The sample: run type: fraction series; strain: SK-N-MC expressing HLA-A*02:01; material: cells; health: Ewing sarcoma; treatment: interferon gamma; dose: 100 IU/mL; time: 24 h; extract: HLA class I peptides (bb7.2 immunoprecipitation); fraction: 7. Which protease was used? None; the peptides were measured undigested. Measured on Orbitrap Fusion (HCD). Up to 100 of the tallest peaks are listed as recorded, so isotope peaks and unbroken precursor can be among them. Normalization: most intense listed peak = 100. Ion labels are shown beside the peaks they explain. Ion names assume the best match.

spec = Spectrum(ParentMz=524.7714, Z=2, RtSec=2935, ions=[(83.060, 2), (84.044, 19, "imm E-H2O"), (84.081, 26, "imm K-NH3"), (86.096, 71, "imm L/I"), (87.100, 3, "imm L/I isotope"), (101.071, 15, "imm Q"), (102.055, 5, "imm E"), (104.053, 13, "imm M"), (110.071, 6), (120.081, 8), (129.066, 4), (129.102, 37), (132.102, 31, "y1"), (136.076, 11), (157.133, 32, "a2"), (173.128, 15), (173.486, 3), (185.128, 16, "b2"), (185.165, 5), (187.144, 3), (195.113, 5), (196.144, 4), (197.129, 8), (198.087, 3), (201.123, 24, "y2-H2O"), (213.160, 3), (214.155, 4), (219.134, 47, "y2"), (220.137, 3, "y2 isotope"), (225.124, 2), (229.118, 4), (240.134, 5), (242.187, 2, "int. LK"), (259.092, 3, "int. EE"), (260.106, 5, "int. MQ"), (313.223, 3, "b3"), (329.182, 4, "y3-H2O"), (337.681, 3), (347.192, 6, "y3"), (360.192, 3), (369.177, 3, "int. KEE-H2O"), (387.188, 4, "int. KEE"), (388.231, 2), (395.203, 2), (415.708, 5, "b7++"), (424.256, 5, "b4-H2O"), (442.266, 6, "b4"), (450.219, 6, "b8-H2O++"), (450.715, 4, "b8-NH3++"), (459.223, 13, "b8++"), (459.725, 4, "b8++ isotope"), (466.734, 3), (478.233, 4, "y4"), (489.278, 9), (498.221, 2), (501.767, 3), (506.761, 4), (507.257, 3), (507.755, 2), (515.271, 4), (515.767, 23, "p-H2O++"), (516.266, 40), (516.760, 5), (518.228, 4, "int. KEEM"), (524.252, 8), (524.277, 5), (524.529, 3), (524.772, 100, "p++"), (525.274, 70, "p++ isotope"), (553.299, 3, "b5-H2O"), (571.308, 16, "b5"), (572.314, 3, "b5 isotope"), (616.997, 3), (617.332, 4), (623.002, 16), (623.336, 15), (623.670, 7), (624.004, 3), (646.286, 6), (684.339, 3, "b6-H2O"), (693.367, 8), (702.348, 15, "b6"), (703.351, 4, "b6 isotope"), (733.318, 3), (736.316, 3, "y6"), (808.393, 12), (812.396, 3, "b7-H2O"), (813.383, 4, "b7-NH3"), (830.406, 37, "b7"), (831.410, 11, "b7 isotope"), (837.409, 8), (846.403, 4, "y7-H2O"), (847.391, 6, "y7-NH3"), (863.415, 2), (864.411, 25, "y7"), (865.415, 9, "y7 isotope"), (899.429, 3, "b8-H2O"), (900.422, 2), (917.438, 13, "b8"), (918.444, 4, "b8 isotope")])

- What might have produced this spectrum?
  1. ALKEEMQSL [almost certain, 99%]

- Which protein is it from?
  Junction-mediating and -regulatory protein (JMY, Q8N9B5), residues 505 to 513.